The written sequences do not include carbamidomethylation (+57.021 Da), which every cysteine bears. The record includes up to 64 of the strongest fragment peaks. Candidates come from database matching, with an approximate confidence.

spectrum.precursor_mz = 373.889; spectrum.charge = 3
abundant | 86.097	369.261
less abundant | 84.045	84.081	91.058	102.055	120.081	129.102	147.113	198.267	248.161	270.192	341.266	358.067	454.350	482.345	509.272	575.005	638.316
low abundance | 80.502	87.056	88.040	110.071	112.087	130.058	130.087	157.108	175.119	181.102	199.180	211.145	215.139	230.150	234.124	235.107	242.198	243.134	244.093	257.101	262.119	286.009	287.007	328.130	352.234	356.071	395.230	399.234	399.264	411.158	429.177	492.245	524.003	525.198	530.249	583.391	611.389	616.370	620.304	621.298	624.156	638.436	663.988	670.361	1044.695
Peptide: RLVLENFTK
Confidence: almost certain
Modified residues: none; Formula: C51H86N14O14; Explained intensity: 77%; Observed mass: 1118.645 Da; Order not fixed by the main ion series: R1-L2
Peak annotations:
imm. E-H2O	84.05
imm. K-NH3	84.08
imm. L/I	86.10
imm. N	87.06
imm. E	102.06
imm. R-NH3	112.09
imm. F	120.08
y1-H2O	129.10
y1-NH3	130.09
y1	147.11
internal LE-CO	215.14
y2-H2O	230.15
internal NF-CO	234.12
a2	242.20
internal LE	243.13
internal EN	244.09
y2	248.16
internal NF	262.12
b2	270.19
a3	341.27
b3-NH3	352.23
b3	369.26
y3	395.23
a4	454.35
b4	482.35
y4-NH3	492.25
y4	509.27
a5	583.39
b5	611.39
y5-H2O	620.30
y5	638.32

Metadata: Species sampled: Schistosoma mansoni. Adult worms perfused from mice at 45 days, fixed in RNAlater, microdissected; sonicated, RapiGest denaturation, reduction/alkylation, trypsin digestion; nano-LC-MS/MS DDA on Q Exactive HF, Orbitrap Fusion (CID/HCD) or Q Exactive (geLC). Conditions of this sample: material: esophageal fragment; time: adult, 45 days after mouse infection. Digestion protease: trypsin.